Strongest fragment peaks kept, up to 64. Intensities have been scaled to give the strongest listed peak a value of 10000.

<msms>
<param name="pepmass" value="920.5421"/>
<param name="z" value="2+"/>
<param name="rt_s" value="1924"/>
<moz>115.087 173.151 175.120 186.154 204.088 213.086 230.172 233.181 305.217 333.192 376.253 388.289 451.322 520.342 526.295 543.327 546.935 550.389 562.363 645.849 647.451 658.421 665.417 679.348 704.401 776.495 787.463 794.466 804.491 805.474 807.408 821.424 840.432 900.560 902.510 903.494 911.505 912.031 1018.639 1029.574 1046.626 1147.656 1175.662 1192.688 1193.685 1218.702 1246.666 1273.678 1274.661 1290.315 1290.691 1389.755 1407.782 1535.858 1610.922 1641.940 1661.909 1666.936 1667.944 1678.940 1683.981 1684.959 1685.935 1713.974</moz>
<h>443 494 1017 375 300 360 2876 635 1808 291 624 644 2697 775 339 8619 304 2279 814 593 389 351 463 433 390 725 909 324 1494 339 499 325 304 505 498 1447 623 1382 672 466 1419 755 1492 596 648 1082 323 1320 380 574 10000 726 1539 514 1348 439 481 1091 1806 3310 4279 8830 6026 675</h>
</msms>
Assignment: [TMTpro]-TRLELEEDVK[TMTpro] [99%]
Calculated mass: 1839.0599 Da; Explained intensity: 34%; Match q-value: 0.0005; Protein match: Integral membrane protein 2C (Itm2c, Q91VK4); Location: 112-121; Taxon: Mus musculus; Measured neutral mass: 1839.070 Da; Order taken from the database: T1-R2, L3-E4, L5-E6
Annotated peaks:
tag ion: 305.22
y(1)+: 451.32
y(2)+: 550.39
b(2)+: 562.36
b(8)++: 645.85
a(3)+: 647.45
b(3)-NH3+: 658.42
y(3)+: 665.42
a(4)+: 776.50
b(4)-NH3+: 787.46
y(4)+: 794.47
b(4)+: 804.49
b(5)-NH3+: 900.56
prec-NH3++: 912.03
b(6)+: 1046.63
b(7)+: 1175.66
b(8)-NH3+: 1273.68
b(8)+: 1290.69
b(9)+: 1389.76

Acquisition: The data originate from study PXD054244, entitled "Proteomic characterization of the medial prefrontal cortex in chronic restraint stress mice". Sample source (organism): Mus musculus. Protein digestion was performed with trypsin. The measurements were made on Orbitrap Fusion Lumos.